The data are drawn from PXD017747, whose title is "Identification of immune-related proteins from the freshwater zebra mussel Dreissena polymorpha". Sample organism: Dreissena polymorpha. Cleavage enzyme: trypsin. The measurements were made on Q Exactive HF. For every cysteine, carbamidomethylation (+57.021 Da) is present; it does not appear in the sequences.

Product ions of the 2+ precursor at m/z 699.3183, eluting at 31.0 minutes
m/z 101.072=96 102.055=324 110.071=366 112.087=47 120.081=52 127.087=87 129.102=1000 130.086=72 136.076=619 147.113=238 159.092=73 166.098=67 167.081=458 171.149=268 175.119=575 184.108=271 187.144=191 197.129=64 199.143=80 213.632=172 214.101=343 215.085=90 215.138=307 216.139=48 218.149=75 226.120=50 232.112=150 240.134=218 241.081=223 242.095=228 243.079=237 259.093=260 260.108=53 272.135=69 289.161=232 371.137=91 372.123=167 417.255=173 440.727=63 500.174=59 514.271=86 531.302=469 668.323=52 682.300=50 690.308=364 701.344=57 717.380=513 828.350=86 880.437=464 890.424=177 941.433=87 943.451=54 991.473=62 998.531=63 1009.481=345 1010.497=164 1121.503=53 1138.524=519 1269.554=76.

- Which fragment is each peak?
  [(101.072, "a1"), (102.055, "Imm-E"), (112.087, "Imm-R-NH3"), (136.076, "Imm-Y"), (159.092, "Imm-W"), (175.119, "y1"), (232.112, "a2"), (241.081, "internal EE-H2O"), (242.095, "b2-H2O"), (243.079, "b2-NH3"), (259.093, "internal EE"), (260.108, "b2"), (272.135, "y2-NH3"), (289.161, "y2"), (371.137, "b3-H2O"), (372.123, "b3-NH3"), (417.255, "y3"), (440.727, "y6++"), (500.174, "b4-H2O"), (514.271, "y4-NH3"), (531.302, "y4"), (690.308, "precursor-H2O++"), (717.380, "y5"), (880.437, "y6"), (991.473, "y7-H2O"), (1009.481, "y7"), (1121.503, "y8-NH3"), (1138.524, "y8"), (1269.554, "y9")]

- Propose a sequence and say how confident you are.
  QMEEYWNKNR
ID confidence: confident, 99%